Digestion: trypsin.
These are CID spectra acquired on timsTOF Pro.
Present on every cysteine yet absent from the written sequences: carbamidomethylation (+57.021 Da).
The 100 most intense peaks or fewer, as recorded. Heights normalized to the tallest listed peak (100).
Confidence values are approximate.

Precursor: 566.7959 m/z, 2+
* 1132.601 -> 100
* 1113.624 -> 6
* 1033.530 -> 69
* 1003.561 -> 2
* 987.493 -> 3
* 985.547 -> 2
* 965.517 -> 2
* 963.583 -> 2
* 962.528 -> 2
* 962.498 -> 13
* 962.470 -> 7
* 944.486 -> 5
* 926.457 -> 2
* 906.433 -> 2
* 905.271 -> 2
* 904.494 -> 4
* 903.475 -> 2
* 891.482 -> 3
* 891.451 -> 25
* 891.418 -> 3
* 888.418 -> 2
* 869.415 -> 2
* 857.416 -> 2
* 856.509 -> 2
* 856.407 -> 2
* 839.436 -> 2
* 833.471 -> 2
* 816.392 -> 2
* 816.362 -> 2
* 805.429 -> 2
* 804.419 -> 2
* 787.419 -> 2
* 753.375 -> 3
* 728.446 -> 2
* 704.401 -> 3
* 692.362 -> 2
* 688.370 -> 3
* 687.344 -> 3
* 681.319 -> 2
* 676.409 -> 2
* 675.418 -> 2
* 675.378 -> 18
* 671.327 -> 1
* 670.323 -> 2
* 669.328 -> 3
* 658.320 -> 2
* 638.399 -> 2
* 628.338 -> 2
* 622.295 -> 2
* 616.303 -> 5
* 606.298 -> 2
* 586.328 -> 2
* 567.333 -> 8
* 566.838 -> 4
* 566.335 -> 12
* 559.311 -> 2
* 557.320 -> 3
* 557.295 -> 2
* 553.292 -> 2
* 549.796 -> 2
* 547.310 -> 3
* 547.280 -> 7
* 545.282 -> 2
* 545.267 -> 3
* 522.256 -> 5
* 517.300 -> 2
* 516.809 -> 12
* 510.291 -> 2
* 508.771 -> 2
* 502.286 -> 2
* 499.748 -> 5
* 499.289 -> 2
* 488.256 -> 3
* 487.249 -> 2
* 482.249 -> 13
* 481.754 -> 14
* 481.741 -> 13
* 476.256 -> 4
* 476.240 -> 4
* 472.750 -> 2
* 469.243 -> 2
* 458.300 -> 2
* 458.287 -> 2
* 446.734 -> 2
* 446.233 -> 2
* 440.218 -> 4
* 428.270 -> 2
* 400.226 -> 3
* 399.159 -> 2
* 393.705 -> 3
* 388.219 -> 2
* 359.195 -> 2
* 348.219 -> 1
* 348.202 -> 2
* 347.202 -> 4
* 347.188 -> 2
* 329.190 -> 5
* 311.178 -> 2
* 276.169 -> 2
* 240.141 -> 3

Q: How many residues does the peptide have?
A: It contains 11 residues.

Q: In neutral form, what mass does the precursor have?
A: With 1.00728 as the proton mass, (m/z − 1.00728) × 2 = 1131.577 Da.

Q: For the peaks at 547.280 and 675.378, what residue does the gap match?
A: The match is lysine (K): gap 128.098, residue mass 128.095.

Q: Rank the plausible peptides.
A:
- VAASEKAEAEK (very high)

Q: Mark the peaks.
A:
311.178 → b4-18
329.190 → b4
347.188 → y3
393.705 → b8^2
400.226 → int. KAEA
440.218 → b5-18
446.233 → y8^2
446.734 → y8^2 iso1
472.750 → y9-18^2
476.240 → y4
481.741 → y9^2
547.280 → y5
586.328 → b6
675.378 → y6
804.419 → y7
805.429 → y7 iso1
839.436 → b9-18
891.451 → y8
944.486 → y9-18
962.470 → y9
1033.530 → y10
1132.601 → precursor

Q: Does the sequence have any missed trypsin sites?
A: Yes; the enzyme missed 1, after K6.

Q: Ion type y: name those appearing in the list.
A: y3, y4, y5, y6, y7, y8, y9 and y10.

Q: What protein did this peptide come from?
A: Hypersensitive-induced response protein 3 (HIR3, Q9SRH6), residues 172 to 182.

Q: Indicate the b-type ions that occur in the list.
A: b4, b6 and b8.